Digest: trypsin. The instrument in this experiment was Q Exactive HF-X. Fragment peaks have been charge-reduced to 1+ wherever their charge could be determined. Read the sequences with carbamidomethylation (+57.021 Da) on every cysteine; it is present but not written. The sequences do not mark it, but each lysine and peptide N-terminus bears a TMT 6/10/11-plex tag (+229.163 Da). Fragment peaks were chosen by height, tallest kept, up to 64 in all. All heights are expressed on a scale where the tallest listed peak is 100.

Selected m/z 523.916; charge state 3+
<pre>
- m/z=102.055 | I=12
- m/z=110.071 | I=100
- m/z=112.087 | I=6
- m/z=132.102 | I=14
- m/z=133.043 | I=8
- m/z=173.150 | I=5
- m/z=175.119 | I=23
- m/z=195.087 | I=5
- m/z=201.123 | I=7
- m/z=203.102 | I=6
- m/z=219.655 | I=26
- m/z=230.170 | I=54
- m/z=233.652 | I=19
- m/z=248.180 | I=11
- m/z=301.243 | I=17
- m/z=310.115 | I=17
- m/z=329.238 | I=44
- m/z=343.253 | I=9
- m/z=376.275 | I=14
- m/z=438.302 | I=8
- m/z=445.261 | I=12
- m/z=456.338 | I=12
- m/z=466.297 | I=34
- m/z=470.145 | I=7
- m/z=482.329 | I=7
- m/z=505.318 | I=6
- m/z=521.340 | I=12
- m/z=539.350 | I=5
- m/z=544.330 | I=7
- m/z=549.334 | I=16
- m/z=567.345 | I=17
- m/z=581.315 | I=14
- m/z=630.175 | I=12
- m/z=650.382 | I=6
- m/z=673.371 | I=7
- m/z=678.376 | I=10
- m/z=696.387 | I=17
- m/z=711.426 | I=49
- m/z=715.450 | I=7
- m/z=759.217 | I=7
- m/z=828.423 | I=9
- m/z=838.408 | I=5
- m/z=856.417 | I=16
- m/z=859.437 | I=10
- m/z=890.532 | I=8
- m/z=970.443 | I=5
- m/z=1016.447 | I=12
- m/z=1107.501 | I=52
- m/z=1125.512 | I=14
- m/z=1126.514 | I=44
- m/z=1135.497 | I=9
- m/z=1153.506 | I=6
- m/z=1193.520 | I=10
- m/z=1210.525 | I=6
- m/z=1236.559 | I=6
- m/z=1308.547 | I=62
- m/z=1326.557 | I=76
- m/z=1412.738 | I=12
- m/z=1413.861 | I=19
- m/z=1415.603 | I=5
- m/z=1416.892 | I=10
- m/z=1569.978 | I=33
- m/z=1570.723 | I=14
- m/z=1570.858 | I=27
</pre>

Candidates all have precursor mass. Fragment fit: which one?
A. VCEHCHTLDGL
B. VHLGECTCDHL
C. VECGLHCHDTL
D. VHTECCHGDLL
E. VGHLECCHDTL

Choice D, VHTECCHGDLL.

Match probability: 99%
Ions assigned:
102.055  imm. E
110.071  imm. H
132.102  y1
133.043  imm. C(cam)
230.170  intact tag
233.652  b2^2+
301.243  a1
310.115  internal-HGD
329.238  b1
438.302  a2
466.297  b2
470.145  internal-CHGD
539.350  a3
549.334  b3-H2O
567.345  b3
678.376  b4-H2O
696.387  b4
828.423  a5
838.408  b5-H2O
856.417  b5
1016.447  b6
1125.512  a7
1135.497  b7-H2O
1153.506  b7
1210.525  b8